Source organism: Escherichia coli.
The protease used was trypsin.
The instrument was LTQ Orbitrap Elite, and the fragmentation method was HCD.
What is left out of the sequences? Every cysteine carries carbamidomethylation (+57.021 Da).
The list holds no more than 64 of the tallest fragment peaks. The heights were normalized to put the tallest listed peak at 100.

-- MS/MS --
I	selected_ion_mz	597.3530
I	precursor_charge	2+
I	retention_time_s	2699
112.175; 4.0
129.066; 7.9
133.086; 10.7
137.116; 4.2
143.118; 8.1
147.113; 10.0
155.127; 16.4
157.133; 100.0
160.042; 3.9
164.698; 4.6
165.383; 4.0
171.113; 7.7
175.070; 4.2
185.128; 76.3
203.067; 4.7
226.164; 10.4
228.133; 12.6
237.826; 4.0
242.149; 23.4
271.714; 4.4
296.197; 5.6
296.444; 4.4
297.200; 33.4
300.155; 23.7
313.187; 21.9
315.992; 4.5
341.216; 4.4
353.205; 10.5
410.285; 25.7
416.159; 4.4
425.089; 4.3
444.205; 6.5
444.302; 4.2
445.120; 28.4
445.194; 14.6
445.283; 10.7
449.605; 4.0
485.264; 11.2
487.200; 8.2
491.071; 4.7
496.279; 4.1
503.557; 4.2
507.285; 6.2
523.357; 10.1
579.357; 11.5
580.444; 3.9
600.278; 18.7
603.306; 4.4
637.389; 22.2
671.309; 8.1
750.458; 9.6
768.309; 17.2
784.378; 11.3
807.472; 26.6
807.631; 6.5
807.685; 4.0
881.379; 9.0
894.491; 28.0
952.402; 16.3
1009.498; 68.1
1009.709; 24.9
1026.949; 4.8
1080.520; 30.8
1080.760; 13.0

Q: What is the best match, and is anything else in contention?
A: LADSGLNIIAAK[+8.0142]
Confidence: 0.99
Not ruled out: none found

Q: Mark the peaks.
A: y(1)-18 137.116, y(1) 155.127, a(2) 157.133, b(2) 185.128, y(2) 226.164, y(3) 297.200, b(3) 300.155, int. LNI 341.216, y(4) 410.285, b(5) 444.205, y(10)-18^2 496.279